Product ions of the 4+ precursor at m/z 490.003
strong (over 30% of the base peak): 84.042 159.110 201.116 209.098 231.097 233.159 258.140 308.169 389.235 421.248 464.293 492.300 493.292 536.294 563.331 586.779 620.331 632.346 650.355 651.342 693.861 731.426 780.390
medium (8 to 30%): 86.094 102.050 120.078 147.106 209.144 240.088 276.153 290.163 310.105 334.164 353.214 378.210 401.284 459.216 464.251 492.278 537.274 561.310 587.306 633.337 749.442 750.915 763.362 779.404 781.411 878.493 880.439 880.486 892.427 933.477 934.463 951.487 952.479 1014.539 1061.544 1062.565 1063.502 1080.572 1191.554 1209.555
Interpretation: AHVLAASVEQATENFLEK (very strong)
Modifications: none | Formula: C86H137N23O29 | Explained intensity: 46% | Bond coverage: 11 of 17 | Precursor neutral mass: 1955.983 Da | Stretches of unproven order: A1-V3, E9-Q10, E13-F15, E17-K18
Peak identities: immonium L/I (86.094); immonium F (120.078); internal TE (231.097); y2-18 (258.140); y2 (276.153); b3-18 (290.163); b3 (308.169); y3 (389.235); b4 (421.248); b5 (492.300); b6 (563.331); b7-18 (632.346); y5-17 (633.337); b7 (650.355); b8-18 (731.426); b8 (749.442); y6 (779.404); y7 (880.439); y8-18 (933.477); y8-17 (934.463); y8 (951.487); y9-18 (1061.544); y10-17 (1191.554)

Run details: Taxonomy: Homo sapiens. Deep single-shot proteome profiling of a human induced pluripotent stem cell line using a two-meter monolithic silica C18 capillary column without prefractionation. There are no experimental groups; runs appear to be repeated analyses of three samples. For digestion, trypsin was used. Instrument for these spectra: TripleTOF 5600.